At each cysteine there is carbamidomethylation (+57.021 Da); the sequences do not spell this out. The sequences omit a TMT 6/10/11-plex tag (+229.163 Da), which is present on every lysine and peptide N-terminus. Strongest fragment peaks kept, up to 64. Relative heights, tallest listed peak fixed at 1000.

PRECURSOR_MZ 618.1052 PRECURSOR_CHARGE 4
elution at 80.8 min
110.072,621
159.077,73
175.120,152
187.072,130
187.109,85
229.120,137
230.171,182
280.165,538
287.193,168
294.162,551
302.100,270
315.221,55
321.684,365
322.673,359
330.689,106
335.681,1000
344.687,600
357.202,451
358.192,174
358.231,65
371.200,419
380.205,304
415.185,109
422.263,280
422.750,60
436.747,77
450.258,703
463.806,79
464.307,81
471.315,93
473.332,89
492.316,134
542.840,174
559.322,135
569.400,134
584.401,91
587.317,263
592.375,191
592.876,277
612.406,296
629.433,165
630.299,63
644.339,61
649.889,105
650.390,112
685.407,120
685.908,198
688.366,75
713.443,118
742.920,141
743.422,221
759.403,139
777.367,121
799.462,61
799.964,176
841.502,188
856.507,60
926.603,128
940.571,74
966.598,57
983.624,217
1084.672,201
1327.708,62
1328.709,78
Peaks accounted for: 473.33 y2, 1328.71 y11, 743.42 b4, 1327.71 b10, 110.07 imm(H), 230.17 tag ion
Best candidate: RGYHTAILDADVTGPSIPK 60% or something unlisted 40%
Observed mass: 2468.392 Da

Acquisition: The analysed material came from Desulfitobacterium hafniense DCB-2. Sample details: strain: DCB-2; material: cells; extract: OFF-Gel peptide fraction; fraction: 09. Enzyme used for proteolysis: trypsin. Instrument used: Orbitrap Fusion Lumos. Fragmentation used: HCD.